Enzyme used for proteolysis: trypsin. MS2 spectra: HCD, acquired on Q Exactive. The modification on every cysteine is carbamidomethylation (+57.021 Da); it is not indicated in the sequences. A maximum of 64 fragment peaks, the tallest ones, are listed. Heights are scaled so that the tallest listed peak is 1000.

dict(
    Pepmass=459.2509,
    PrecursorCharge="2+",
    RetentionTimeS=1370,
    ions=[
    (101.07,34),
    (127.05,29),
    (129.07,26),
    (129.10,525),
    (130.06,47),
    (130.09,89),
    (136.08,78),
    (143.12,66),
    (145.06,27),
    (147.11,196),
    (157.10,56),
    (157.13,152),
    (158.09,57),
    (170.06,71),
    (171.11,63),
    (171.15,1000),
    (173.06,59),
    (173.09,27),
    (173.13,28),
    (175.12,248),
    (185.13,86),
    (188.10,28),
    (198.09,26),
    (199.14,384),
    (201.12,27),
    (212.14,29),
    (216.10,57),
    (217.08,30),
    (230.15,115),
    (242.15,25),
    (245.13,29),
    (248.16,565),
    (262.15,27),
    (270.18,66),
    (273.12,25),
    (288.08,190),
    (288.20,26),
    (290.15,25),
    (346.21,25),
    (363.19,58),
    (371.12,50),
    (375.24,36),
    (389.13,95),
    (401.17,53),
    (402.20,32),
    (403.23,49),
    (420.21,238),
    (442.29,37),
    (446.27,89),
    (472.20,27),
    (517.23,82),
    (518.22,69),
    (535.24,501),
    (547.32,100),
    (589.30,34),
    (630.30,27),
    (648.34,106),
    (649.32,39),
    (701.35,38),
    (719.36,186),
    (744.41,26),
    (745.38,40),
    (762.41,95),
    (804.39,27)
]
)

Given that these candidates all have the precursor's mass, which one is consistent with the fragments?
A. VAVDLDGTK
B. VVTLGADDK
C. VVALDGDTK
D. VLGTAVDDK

Candidate C, VVALDGDTK.

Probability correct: 0.99
Labelled peaks: a2 171.15 | y2 248.16 | y1-H2O 129.10 | y5 535.24 | b2 199.14 | y4 420.21 | y1 147.11 | internal DGD 288.08 | y7 719.36 | internal AL-CO 157.13 | y2-H2O 230.15 | internal DGDT 389.13 | y1-NH3 130.09 | internal AL 185.13 | y5-H2O 517.23 | internal VA-CO 143.12 | b3 270.18 | internal VA 171.11 | internal DG 173.06 | y3 363.19 | internal LDGD 401.17 | y7-H2O 701.35 | internal DT 217.08 | internal DG-CO 145.06 | y6-H2O 630.30